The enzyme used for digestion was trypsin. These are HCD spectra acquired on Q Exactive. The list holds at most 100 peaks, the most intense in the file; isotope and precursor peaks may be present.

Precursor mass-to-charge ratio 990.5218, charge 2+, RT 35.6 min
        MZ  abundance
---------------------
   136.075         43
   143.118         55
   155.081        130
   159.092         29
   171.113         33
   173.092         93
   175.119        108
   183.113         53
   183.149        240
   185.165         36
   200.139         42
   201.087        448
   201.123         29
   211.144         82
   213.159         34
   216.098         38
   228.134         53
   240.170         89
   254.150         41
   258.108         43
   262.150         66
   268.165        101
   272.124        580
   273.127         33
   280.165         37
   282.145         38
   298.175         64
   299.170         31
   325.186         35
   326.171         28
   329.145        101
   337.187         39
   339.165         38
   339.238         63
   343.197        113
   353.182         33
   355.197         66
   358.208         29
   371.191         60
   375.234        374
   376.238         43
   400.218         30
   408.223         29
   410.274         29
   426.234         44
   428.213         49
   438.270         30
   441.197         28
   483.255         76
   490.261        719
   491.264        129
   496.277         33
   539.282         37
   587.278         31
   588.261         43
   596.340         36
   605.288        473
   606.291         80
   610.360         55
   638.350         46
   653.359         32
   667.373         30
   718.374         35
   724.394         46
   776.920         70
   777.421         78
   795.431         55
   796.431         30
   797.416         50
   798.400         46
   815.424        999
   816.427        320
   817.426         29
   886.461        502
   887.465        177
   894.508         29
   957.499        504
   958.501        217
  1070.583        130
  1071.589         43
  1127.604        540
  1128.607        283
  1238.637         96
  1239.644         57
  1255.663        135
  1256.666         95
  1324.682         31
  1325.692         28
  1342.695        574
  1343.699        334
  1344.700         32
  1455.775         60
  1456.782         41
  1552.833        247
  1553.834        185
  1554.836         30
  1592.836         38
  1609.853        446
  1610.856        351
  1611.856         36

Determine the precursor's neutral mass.
A neutral mass of 1979.029 Da follows from (m/z − 1.00728) × 2.

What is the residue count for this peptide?
Number of residues: 20.

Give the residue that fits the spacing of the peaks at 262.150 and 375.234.
Measured gap 113.084 versus residue mass 113.084: a match to leucine or isoleucine (L/I).

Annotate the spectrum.
175.119: y1; 262.150: y2; 375.234: y3; 490.261: y4; 605.288: y5; 718.374: y6; 815.424: y7; 886.461: y8; 957.499: y9; 1070.583: y10; 1127.604: y11; 1255.663: y12; 1342.695: y13; 1455.775: y14; 1552.833: y15; 776.920: y15++; 1609.853: y16; 201.087: b2; 272.124: b3; 371.191: b4; 428.213: b5; 638.350: b7; 358.208: y3-NH3; 587.278: y5-H2O; 588.261: y5-NH3; 797.416: y7-H2O; 798.400: y7-NH3; 1238.637: y12-NH3; 1324.682: y13-H2O; 1592.836: y16-NH3; 353.182: b4-H2O; 173.092: a2; 343.197: a4; 400.218: a5; 143.118: internal AV-CO; 155.081: internal GP; 171.113: internal AV; 183.113: internal IS-H2O; 183.149: internal PI-CO; 201.123: internal IS; 211.144: internal PI; 216.098: internal SQ; 228.134: internal AVG; 254.150: internal VGP; 268.165: internal GPI; 280.165: internal PIS-H2O; 298.175: internal PIS; 299.170: internal QGL; 325.186: internal AVGP; 326.171: internal PIN(+0.98); 355.197: internal GPIS; 426.234: internal PISQ; 441.197: internal PIN(+0.98)D; 483.255: internal PISQG; 596.340: internal PISQGL; 273.127: b3 13C; 376.238: y3 13C; 491.264: y4 13C; 606.291: y5 13C; 777.421: y15++ 13C; 816.427: y7 13C; 817.426: y7 13C2; 887.465: y8 13C; 958.501: y9 13C; 1071.589: y10 13C; 1128.607: y11 13C; 1239.644: y12-NH3 13C; 1256.666: y12 13C; 1325.692: y13-H2O 13C; 1343.699: y13 13C; 1344.700: y13 13C2; 1456.782: y14 13C; 1553.834: y15 13C; 1554.836: y15 13C2; 1610.856: y16 13C; 1611.856: y16 13C2

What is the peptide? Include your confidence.
AEAVGPISQGLAAPIN(+0.98)DLSR 99%

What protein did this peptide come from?
Phosphate acetyltransferase (pta, F4LVK8, Tepidanaerobacter acetatoxydans), residues 290 to 309.

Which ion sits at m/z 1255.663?
That peak, m/z 1255.663, is y12: the last 12 residues (QGLAAPINDLSR), charge 1+.

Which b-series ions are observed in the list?
b2, b3, b4, b5 and b7.